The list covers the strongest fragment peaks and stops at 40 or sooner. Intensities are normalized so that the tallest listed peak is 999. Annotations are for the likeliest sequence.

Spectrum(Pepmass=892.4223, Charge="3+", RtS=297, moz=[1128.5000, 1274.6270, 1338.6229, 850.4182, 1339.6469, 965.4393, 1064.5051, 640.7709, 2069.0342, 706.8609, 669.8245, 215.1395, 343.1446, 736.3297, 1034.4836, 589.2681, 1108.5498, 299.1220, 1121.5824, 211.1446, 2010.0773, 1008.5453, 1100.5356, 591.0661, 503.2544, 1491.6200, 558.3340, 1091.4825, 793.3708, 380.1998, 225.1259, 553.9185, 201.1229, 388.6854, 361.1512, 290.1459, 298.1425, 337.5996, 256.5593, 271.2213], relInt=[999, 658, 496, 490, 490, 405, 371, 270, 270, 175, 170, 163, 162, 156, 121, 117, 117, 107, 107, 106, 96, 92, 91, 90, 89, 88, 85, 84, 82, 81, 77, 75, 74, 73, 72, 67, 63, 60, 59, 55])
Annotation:
290.15: y2
503.25: y4
850.42: y7
965.44: y8
1128.50: y9
1338.62: y11
669.82: y11^2
215.14: b2
589.27: b5
736.33: b6
1064.51: y9-CH4SO
1100.54: y18-H2O^2
1091.48: b9-NH3
201.12: internal-SL
211.14: internal-PI
Proposed peptide: ITNEMFIQMTQPIYDSLM(ox)NVDR (confidence 0.90)
Modified residues: oxidation on M18 | Calculated monoisotopic mass: 2674.2441 Da | Intensity explained: 52% | Measured neutral mass: 2674.245 Da | Residues the ladder does not order: I1-T2, N3-M5, I7-Q11, P12-I13, S16-M18, N19-V20, D21-R22

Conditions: Sample conditions: organism: Helicobacter pylori. Cleaved with trypsin.